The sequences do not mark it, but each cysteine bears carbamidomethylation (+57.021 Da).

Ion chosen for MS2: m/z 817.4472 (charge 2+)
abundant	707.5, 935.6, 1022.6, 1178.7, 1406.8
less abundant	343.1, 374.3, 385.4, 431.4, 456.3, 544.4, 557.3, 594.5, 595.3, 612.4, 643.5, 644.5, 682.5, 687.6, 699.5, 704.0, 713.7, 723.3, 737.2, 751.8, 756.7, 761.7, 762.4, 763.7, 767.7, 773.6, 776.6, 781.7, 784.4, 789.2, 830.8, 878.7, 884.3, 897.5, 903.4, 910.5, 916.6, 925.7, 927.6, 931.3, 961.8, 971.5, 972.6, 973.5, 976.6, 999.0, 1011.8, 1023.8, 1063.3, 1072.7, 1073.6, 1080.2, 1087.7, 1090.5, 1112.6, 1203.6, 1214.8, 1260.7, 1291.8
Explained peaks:
374.3,y4
431.4,y5 +G
544.4,y6 +I
707.5,y7 +Y
935.6,y9 +DL
1022.6,y10 +S
1178.7,y11 +K[+27.9949]
1291.8,y12 +L
1406.8,y13 +D
704.0,y13²⁺
343.1,b3 +NLD
456.3,b4 +L
612.4,b5 +K[+27.9949]
699.5,b6 +S
927.6,b8 +DL
1090.5,b9 +Y
1203.6,b10 +I
1260.7,b11 +G
594.5,b5-H2O
595.3,b5-NH3
682.5,b6-NH3
910.5,b8-NH3
1072.7,b9-H2O
1023.8,y10 iso1
Peptide candidates:
- NLDLK[+27.9949]SDLYIGGVAK | 0.90
Formula: C73H120N18O24 | Precursor error: +4.6 ppm | Bond coverage: 9 of 14 | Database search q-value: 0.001

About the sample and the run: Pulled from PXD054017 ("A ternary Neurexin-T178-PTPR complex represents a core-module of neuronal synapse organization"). Species in the dataset: Mus musculus and Rattus norvegicus. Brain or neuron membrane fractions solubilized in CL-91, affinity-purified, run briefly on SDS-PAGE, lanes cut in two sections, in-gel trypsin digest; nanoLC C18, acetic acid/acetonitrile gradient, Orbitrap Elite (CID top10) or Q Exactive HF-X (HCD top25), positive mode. The sample: material: brain membrane fraction; treatment: affinity purification with anti-NRX1-3; method: Orbitrap Elite, CID top10. The proteins underwent trypsin digestion. The data were collected using CID fragmentation. Fragment tolerance: 0.5 m/z.